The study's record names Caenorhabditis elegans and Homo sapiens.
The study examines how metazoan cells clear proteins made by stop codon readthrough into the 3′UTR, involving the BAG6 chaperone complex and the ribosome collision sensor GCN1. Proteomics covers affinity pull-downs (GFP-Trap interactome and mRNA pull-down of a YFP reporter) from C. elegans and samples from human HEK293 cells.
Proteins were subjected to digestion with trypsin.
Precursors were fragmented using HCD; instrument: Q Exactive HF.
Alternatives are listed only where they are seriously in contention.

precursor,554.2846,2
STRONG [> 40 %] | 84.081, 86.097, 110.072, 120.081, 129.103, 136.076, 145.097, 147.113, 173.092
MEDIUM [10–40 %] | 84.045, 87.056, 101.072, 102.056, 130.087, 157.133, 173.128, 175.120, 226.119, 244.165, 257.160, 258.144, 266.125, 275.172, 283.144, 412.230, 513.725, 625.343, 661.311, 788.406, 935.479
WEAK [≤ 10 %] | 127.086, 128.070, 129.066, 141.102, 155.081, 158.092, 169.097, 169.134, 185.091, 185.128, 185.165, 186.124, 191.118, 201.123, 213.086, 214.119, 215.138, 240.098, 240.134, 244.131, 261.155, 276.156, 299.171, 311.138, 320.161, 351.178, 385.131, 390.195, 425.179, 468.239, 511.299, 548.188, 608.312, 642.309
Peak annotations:
84.045: Q-NH3 immonium
84.081: K-NH3 immonium
87.056: N immonium
101.072: Q immonium
110.072: H immonium
120.081: F immonium
129.103: y1-H2O
130.087: y1-NH3
136.076: Y immonium
145.097: a2
147.113: y1
155.081: b2-H2O
173.092: b2
186.124: internal NV-CO
214.119: internal NV
257.160: y2-H2O
258.144: y2-NH3
266.125: internal HQ
275.172: y2
283.144: internal FY-CO
311.138: internal FY
320.161: b3
351.178: internal NVH
412.230: y3
425.179: internal FYN
468.239: y7^2+
511.299: y4
608.312: y5-NH3
625.343: y5
788.406: y6
935.479: y7
What it could be:
1. TAFYNVHQK [99%]
Formula: C51H74N14O14
Mass error: +3.4 ppm
Share of listed intensity explained: 71%
Backbone bonds with an ion: 7 of 8
Measured neutral mass: 1106.555 Da
Stretches of unproven order: T1-A2